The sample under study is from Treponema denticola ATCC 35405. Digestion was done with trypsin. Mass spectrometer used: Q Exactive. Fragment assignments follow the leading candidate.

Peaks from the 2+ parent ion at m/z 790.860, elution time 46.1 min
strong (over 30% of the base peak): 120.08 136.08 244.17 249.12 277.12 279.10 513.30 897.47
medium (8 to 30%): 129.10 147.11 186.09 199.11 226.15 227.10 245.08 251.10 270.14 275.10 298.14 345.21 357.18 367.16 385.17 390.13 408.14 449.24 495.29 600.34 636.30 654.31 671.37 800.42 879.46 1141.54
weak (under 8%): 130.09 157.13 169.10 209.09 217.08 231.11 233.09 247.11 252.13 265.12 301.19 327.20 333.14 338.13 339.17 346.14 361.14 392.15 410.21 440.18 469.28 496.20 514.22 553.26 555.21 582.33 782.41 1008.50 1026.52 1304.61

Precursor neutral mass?
With 1.00728 as the proton mass, (m/z − 1.00728) × 2 = 1579.705 Da.

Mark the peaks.
147.11	y1
244.17	y2
345.21	y3
513.30	y5
600.34	y6
671.37	y7
800.42	y8
897.47	y9
449.24	y9 2+
1026.52	y10
1141.54	y11
1304.61	y12
277.12	b2
440.18	b3
555.21	b4
129.10	y1-H2O
130.09	y1-NH3
226.15	y2-H2O
327.20	y3-H2O
495.29	y5-H2O
582.33	y6-H2O
782.41	y8-H2O
879.46	y9-H2O
1008.50	y10-H2O
249.12	a2
169.10	internal PA
199.11	internal TP
209.09	internal EP-H2O
217.08	internal DE-CO
227.10	internal EP
245.08	internal DE
251.10	internal YD-CO
252.13	internal PAT-H2O
270.14	internal PAT
279.10	internal YD
298.14	internal PEA
357.18	internal SPAT
385.17	internal PEAS
390.13	internal EYD-H2O
408.14	internal EYD
553.26	internal PEASPA
120.08	immonium F
136.08	immonium Y

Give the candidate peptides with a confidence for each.
FEYDEPEASPATPK
Estimated confidence: 0.99

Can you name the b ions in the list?
b2, b3 and b4.

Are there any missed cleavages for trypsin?
Zero missed sites.